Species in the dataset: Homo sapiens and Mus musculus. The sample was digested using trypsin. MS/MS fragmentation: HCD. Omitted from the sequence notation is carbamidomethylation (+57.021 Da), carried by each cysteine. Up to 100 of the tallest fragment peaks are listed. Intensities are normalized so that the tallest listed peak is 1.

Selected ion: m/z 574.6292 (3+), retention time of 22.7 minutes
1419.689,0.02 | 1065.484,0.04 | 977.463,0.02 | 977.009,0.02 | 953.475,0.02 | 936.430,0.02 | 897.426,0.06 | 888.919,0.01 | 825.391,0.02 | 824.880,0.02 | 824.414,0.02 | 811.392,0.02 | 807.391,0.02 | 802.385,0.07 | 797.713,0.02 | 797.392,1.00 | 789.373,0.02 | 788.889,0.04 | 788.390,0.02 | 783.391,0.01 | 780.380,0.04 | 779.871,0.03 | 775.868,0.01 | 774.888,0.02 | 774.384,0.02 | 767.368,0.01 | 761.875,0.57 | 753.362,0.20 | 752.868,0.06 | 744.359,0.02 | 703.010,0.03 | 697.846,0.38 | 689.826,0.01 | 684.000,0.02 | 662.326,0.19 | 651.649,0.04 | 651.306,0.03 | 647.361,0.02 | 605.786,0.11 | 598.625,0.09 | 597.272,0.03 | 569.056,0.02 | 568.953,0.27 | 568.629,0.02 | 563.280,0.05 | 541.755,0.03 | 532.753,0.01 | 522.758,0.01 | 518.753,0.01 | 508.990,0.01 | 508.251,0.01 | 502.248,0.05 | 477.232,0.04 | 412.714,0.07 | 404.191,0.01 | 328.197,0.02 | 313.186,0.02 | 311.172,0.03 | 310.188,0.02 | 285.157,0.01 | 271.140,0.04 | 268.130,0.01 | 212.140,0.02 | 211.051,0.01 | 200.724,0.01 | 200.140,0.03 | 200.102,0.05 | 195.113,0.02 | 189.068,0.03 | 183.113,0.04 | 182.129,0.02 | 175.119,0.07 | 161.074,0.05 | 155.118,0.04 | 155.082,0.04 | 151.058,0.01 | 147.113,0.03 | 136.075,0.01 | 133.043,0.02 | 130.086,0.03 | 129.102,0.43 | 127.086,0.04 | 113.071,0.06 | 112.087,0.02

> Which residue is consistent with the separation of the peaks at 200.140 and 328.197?
The gap comes to 128.057. The residue that fits is glutamine (Q), residue mass 128.059.

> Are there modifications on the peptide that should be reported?
No modification to report.

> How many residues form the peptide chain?
14 residues in total.

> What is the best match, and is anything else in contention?
KAQALQEECGYLRR
Certainty: very high, 99%

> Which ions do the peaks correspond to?
112.087: Imm-R-NH3, 133.043: Imm-C(cam), 136.075: Imm-Y, 175.119: y1, 182.129: b2-H2O, 183.113: b2-NH3, 200.102: internal AQ, 200.140: b2, 271.140: internal AQA, 310.188: b3-H2O, 311.172: b3-NH3, 313.186: internal QAL, 328.197: b3, 412.714: y6++, 477.232: y7++, 508.251: y12+++, 532.753: y8-H2O++, 541.755: y8++, 568.629: prec-H2O+++, 568.953: prec-NH3+++, 597.272: y9-NH3++, 605.786: y9++, 647.361: y5-NH3, 662.326: y10++, 697.846: y11++, 752.868: y12-H2O++, 753.362: y12-NH3++, 761.875: y12++, 774.384: b13++, 774.888: b13++ iso1, 788.390: y13-H2O++, 797.392: y13++, 807.391: y6-NH3, 824.414: y6, 936.430: y7-NH3, 1065.484: y8-NH3